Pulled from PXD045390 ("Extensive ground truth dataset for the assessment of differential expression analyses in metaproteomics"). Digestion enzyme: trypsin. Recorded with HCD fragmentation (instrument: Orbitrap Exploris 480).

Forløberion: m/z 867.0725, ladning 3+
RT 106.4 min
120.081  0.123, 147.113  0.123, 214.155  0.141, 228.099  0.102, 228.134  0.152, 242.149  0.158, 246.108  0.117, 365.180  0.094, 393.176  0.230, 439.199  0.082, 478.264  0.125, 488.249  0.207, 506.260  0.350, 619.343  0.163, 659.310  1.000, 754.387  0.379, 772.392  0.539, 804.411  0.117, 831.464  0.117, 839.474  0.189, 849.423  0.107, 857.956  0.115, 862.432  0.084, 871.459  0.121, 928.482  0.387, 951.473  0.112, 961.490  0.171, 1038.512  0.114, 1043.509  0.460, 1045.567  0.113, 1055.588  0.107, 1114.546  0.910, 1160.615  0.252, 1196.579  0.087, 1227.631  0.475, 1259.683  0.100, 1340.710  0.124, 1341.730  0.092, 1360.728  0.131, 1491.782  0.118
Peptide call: SAAELNFVEPDETGTSFEENATIK
Certainty: 0.60
Other possibilities: -
Observed mass: 2598.196 Da
Labelled peaks:
120.081  0.123 (F immonium), 147.113  0.123 (y1), 214.155  0.141 (unassigned), 228.099  0.102 (unassigned), 228.134  0.152 (unassigned), 242.149  0.158 (unassigned), 246.108  0.117 (unassigned), 365.180  0.094 (unassigned), 393.176  0.230 (unassigned), 439.199  0.082 (unassigned), 478.264  0.125 (unassigned), 488.249  0.207 (unassigned), 506.260  0.350 (unassigned), 619.343  0.163 (unassigned), 659.310  1.000 (unassigned), 754.387  0.379 (unassigned), 772.392  0.539 (unassigned), 804.411  0.117 (y7), 831.464  0.117 (unassigned), 839.474  0.189 (unassigned), 849.423  0.107 (unassigned), 857.956  0.115 (unassigned), 862.432  0.084 (unassigned), 871.459  0.121 (unassigned), 928.482  0.387 (unassigned), 951.473  0.112 (y8), 961.490  0.171 (unassigned), 1038.512  0.114 (y9), 1043.509  0.460 (unassigned), 1045.567  0.113 (unassigned), 1055.588  0.107 (unassigned), 1114.546  0.910 (unassigned), 1160.615  0.252 (unassigned), 1196.579  0.087 (y11), 1227.631  0.475 (unassigned), 1259.683  0.100 (unassigned), 1340.710  0.124 (unassigned), 1341.730  0.092 (unassigned), 1360.728  0.131 (unassigned), 1491.782  0.118 (unassigned)
Probable co-eluting peptide: SSAFLIADGVLPSNEGR (2+), giving b3 246.108, b4 393.176, b5 506.260, b6 619.343, y6 659.310, y7 772.392, b9 862.432, y8 871.459, y9 928.482, y10 1043.509, y11 1114.546, y12 1227.631, y13 1340.710